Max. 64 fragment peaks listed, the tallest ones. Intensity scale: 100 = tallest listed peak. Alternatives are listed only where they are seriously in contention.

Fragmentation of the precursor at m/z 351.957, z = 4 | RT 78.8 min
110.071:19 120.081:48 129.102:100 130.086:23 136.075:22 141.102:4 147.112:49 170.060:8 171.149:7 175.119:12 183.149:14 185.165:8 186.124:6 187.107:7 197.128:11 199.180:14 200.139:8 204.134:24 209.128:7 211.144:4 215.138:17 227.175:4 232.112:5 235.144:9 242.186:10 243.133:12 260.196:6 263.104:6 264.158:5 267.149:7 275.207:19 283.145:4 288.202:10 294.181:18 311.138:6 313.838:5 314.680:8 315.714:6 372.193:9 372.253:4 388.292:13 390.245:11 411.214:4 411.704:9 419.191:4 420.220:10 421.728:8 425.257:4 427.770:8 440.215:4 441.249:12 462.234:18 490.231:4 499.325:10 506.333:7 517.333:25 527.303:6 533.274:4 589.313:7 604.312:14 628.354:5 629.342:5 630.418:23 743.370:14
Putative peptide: AKFDAELLEIKK [0.99]
Modifications: none; Molecular formula: C65H109N15O19; Intensity explained: 45%; Protein's organism: Mus musculus; Stretches of unproven order: A1-K2, F3-D4
Marked peaks: 147.11 = y_1; 275.21 = y_2; 388.29 = y_3; 517.33 = y_4; 630.42 = y_5; 315.71 = y_5^2+; 372.25 = y_6^2+; 200.14 = b_2; 462.23 = b_4; 533.27 = b_5; 129.10 = y_1-H2O; 130.09 = y_1-NH3; 499.33 = y_4-H2O; 427.77 = y_7-H2O^2+; 120.08 = imm F

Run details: Sample source (organism): Mus musculus. Digestion was done with trypsin. Spectra from Orbitrap Exploris 480, fragmentation method HCD.